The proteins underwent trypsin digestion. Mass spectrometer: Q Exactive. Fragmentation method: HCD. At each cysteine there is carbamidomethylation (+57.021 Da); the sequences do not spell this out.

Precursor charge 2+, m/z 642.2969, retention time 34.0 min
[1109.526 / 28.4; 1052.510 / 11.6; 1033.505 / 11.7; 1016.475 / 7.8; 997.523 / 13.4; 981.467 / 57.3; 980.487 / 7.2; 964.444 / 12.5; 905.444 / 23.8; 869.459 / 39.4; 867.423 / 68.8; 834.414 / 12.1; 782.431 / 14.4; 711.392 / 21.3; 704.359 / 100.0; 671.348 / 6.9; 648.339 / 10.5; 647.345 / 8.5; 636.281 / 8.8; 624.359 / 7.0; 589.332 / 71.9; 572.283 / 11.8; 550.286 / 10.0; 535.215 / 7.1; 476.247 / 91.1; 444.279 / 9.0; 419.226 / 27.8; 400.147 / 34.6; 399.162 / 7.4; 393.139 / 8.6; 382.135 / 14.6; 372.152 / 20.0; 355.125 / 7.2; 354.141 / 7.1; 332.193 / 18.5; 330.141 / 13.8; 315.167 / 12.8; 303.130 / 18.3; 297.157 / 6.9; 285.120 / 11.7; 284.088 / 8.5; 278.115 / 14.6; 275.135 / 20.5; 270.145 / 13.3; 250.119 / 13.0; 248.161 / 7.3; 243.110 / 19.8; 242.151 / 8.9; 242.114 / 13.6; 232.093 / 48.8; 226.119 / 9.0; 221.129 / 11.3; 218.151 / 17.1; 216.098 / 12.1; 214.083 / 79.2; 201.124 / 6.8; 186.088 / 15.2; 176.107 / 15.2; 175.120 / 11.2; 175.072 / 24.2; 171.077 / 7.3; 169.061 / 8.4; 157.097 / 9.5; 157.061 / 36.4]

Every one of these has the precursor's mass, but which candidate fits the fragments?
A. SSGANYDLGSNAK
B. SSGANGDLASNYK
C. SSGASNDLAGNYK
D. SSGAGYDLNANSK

A, peptide SSGANYDLGSNAK. Ion matches (b and y): 13 for A, 7 for B, 6 for C and 7 for D.

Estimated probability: 0.99
Fragment assignments:
ion	m/z
b2-H2O+	157.06
b2+	175.07
internal-AN	186.09
y2-NH3+	201.12
b3-H2O+	214.08
internal-SGA	216.10
y2+	218.15
b3+	232.09
internal-GAN	243.11
internal-NY-CO	250.12
a4+	275.14
internal-NY	278.12
b4-H2O+	285.12
b4+	303.13
y3-NH3+	315.17
internal-SGAN	330.14
y3+	332.19
internal-NYD	393.14
b5-H2O+	399.16
b5-NH3+	400.15
y4+	419.23
y5+	476.25
y6+	589.33
y7+	704.36
y8+	867.42
y9-NH3+	964.44
y9+	981.47
y10+	1052.51
y11+	1109.53